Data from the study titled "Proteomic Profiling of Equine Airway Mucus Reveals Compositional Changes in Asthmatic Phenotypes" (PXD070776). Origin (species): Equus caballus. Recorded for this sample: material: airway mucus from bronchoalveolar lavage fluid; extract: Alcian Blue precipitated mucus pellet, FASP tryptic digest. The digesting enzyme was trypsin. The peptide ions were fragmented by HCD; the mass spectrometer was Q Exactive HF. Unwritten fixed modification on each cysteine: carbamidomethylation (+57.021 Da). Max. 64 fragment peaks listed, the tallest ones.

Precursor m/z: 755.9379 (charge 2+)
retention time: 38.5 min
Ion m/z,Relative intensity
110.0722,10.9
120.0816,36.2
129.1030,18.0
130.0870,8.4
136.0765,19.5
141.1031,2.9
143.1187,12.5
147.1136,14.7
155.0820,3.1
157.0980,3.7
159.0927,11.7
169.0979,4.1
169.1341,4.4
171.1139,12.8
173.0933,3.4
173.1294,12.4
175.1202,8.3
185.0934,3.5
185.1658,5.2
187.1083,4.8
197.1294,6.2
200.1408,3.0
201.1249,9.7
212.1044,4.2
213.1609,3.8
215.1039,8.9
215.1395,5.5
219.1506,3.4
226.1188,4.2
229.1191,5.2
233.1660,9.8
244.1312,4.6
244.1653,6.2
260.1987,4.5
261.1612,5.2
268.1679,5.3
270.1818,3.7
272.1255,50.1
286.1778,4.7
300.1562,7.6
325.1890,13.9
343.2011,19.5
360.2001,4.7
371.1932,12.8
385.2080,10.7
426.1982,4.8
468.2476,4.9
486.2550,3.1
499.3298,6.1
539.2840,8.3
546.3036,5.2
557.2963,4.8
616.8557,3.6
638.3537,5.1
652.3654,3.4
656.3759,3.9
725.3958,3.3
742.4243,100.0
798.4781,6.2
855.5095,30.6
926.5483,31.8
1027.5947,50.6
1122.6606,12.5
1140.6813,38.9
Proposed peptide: VN(+0.98)GVLTALPVSVAGGR
Chance of being right: 98%
Species: Equus caballus
Order not fixed by the main ion series: V1-N2, P9-V10, S11-V12, A13-G15
Ions assigned: y8 (742.4243) | y11 (1027.5947) | b3 (272.1255) | y12 (1140.6813) | y10 (926.5483) | y9 (855.5095) | a4 (343.2011) | int GV-CO (129.1030) | int VA (171.1139) | b4 (371.1932) | int VA-CO (143.1187) | y12-H2O (1122.6606) | int N(+0.98)GVL (385.2080) | b2 (215.1039) | y1 (175.1202) | int PV (197.1294) | int LT (215.1395) | int LTA-H2O (268.1679) | y6 (546.3036) | int VL-CO (185.1658) | b7-H2O (638.3537) | a2 (187.1083) | y4 (360.2001) | int LTA (286.1778) | a3 (244.1312) | int PV-CO (169.1341) | int VL (213.1609) | int GVL (270.1818) | int GV (157.0980) | int TA (173.0933) | y8-NH3 (725.3958) | int TA-H2O (155.0820)